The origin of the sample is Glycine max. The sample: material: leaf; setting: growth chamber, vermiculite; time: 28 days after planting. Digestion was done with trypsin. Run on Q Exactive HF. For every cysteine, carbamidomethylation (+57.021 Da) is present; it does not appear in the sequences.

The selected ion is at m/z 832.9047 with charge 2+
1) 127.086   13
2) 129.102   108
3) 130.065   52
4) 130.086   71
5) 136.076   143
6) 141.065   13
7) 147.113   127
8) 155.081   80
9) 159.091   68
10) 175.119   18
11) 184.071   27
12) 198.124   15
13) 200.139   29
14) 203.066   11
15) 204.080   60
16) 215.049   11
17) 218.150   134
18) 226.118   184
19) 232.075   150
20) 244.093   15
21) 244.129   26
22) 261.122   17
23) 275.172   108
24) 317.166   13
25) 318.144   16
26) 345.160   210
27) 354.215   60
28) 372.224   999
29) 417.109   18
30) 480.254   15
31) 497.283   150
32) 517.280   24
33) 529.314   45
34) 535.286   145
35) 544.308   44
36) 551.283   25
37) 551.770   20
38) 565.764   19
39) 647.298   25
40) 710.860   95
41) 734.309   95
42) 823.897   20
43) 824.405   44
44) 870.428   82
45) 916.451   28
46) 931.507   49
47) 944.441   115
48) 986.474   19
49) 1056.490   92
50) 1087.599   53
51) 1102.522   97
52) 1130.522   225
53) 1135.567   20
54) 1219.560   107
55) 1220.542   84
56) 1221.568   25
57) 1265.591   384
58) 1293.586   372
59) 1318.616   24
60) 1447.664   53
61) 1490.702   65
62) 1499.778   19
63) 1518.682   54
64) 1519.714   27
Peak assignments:
y1	147.11
y2	218.15
y3	275.17
y4	372.22
y5	535.29
y8	931.51
y9	1087.60
y9 2+	544.31
b8	734.31
b10	944.44
b11	1130.52
b11 2+	565.76
b12	1293.59
b12 2+	647.30
b14	1447.66
b15	1518.68
y1-H2O	129.10
y1-NH3	130.09
y2-H2O	200.14
y4-H2O	354.22
b3-H2O	184.07
a10	916.45
a11	1102.52
a12	1265.59
a15	1490.70
p-H2O 2+	823.90
internal PG-CO	127.09
internal PG	155.08
internal SD	203.07
internal PGA	226.12
internal YP	261.12
internal YPG	318.14
immonium Y	136.08
immonium W	159.09
Potential peptides:
#1 GSGSSSDRPLWYPGAK: 99%
PTMs: none
Formula: C73H109N21O24
Calculated mass: 1663.7954 Da
Explained intensity: 73%
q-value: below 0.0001
Source protein: Chlorophyll a-b binding protein, chloroplastic (LOC100785180, I1J7A8)
Location: 47-62
Species: Glycine max
Order not fixed by the main ion series: G1-D7, P9-L10